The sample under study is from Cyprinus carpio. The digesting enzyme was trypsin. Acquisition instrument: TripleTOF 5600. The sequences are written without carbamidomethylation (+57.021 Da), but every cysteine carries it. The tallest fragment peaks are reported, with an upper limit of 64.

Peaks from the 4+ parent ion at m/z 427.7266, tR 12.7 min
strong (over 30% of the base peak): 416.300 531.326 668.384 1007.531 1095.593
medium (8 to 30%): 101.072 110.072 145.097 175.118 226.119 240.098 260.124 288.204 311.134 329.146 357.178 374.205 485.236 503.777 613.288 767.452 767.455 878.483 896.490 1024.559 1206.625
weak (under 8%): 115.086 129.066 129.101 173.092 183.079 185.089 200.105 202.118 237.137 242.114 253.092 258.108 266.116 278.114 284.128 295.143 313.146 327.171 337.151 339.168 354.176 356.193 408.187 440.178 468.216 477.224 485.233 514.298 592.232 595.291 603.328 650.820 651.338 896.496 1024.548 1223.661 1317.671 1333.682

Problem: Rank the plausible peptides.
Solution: TASPQQAQEVHDKLR, almost certain

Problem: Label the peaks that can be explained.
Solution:
Imm-Q 101.07
Imm-H 110.07
a2+ 145.10
b2+ 173.09
y1+ 175.12
internal QA 200.11
internal PQ 226.12
internal VH 237.14
internal QE-H2O 240.10
b3-H2O+ 242.11
internal HD 253.09
internal QE 258.11
b3+ 260.12
y2+ 288.20
internal AQE-H2O 311.13
internal AQE 329.15
b4-H2O+ 339.17
internal PQQ 354.18
b4+ 357.18
y3+ 416.30
b5-NH3+ 468.22
b5+ 485.24
y8-H2O++ 503.78
y4-NH3+ 514.30
y4+ 531.33
b6-H2O+ 595.29
y10-H2O++ 603.33
b6+ 613.29
y5+ 668.38
y6+ 767.45
y7-H2O+ 878.48
y7+ 896.50
y8-NH3+ 1007.53
y8+ 1024.56
y9+ 1095.59
y10-NH3+ 1206.63
y10+ 1223.66
y11-H2O+ 1333.68

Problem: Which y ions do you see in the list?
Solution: y1, y2, y3, y4, y5, y6, y7, y8, y9 and y10.

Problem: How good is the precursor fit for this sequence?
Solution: Calculated m/z: 427.7248; error: +4.3 ppm.

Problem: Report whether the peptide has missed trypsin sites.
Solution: The enzyme failed to cut after K13, giving a count of 1.